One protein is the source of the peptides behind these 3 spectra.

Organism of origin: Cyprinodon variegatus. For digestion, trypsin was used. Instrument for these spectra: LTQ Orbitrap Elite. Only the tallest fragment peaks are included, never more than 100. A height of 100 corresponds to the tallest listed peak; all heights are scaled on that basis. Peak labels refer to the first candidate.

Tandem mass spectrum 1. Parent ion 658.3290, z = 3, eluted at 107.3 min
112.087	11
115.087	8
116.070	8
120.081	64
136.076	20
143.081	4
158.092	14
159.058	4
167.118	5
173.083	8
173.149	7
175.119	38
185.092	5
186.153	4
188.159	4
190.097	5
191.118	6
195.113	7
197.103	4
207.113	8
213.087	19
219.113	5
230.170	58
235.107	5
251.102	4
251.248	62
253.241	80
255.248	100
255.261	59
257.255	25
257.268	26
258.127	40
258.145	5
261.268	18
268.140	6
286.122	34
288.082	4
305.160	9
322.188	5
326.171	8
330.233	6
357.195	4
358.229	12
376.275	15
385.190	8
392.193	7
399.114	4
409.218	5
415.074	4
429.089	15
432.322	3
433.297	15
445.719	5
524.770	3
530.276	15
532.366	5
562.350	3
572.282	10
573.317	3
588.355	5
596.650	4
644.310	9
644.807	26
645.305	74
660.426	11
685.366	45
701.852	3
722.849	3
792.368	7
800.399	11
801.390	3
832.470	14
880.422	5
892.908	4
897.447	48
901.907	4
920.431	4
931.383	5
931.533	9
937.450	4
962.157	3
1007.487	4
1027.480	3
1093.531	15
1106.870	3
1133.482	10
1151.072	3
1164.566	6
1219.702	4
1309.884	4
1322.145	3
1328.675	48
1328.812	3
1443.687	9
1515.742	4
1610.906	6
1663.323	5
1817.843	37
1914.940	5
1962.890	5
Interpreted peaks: 175.119 y1+ +R; 322.188 y2+ +F; 409.218 y3+ +S; 572.282 y4+ +Y; 685.366 y5+ +L; 800.399 y6+ +D; 897.447 y7+ +P; 1328.675 y11+; 358.229 b1+ +[TMT6plex]-Q; 530.276 b3+ +GD; 645.305 b4+ +D; 792.368 b5+ +F; 920.431 b7+ +AG; 644.807 b10++ +RPD; 158.092 y1-NH3+; 305.160 y2-NH3+; 392.193 y3-NH3+; 880.422 y7-NH3+; 330.233 a1+; 288.082 internal GDD; 326.171 internal PDL; 112.087 immonium R-NH3; 120.081 immonium F; 136.076 immonium Y; 230.170 intact tag
Peptide call: [TMT6plex]-QGDDFAGRPDLYSFR - firm, 99%

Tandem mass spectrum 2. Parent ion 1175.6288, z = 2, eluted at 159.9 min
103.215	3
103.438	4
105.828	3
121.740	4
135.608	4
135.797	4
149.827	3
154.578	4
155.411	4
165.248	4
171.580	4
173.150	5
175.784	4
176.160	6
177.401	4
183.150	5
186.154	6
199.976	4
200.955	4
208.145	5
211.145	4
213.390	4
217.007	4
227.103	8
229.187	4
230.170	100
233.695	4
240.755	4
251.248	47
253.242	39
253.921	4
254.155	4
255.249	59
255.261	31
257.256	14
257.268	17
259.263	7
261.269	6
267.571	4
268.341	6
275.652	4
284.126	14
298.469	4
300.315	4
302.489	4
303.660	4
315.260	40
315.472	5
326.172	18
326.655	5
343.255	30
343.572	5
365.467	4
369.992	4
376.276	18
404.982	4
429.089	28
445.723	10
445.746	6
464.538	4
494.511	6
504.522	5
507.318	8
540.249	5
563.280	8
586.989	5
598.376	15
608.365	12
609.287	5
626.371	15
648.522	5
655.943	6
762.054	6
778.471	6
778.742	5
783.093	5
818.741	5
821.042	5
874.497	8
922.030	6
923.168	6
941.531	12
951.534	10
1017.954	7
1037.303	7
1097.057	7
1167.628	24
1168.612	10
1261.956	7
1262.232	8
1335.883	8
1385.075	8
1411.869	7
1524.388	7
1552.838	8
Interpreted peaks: 376.276 y1+ +K[TMT6plex]; 507.318 y2+ +M; 608.365 y3+ +T; 778.471 y5+ +GL; 941.531 y6+ +Y; 1167.628 y8+ +PE; 343.255 b1+ +[TMT6plex]-L; 626.371 b4+ +PGE; 951.534 b7+ +PLD; 315.260 a1+; 598.376 a4+; 230.170 intact tag
Peptide call: [TMT6plex]-LPGEPLDMTPEYGLTMK[TMT6plex] - firm, 99%

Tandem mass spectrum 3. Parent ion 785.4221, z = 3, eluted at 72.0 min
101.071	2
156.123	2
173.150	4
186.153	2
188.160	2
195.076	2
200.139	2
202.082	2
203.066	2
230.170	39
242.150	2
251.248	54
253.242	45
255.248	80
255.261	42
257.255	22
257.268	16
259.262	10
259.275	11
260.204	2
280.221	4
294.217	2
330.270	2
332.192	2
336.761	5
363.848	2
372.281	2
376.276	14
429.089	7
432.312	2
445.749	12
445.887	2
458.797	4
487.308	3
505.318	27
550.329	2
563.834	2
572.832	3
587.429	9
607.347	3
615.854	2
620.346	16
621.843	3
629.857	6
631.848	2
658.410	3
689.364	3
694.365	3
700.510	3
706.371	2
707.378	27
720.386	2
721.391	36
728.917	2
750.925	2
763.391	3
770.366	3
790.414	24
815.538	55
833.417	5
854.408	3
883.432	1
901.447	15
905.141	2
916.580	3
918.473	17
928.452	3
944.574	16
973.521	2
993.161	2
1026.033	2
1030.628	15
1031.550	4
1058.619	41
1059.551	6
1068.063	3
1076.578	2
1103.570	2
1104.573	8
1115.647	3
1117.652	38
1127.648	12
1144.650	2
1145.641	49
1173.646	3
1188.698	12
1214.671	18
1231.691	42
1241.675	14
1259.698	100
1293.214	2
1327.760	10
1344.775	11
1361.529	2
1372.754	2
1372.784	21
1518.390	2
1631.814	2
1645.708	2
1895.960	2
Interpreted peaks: 376.276 y1+ +K[TMT6plex]; 505.318 y2+ +E; 620.346 y3+ +D; 707.378 y4+ +S; 854.408 y5+ +M[Oxidation]; 770.366 y11++; 587.429 b1+ +[TMT6plex]-K[TMT6plex]; 294.217 b1++; 700.510 b2+ +L; 815.538 b3+ +D; 944.574 b4+ +E; 1058.619 b5+ +N; 1259.698 b7+ +SN; 1372.784 b8+ +I; 750.925 b9++ +Q; 487.308 y2-H2O+; 689.364 y4-H2O+; 790.414 y5-CH4SO+; 918.473 y6-CH4SO+; 1031.550 y7-CH4SO+; 1127.648 b6-H2O+; 1241.675 b7-H2O+; 621.843 b7-NH3++; 916.580 a4+; 1030.628 a5+; 101.071 immonium Q; 230.170 intact tag
Peptide call: [TMT6plex]-K[TMT6plex]LDENSNIQM[Oxidation]SDEK[TMT6plex] - firm, 99%

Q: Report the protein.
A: Cytochrome P450 1A (A0A3Q2CQH2).

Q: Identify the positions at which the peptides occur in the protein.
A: QGDDFAGRPDLYSFR (104-118), KLDENSNIQMSDEK (298-311), LPGEPLDMTPEYGLTMK (489-505).

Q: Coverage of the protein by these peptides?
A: A total of 46 of 521 residues (9%).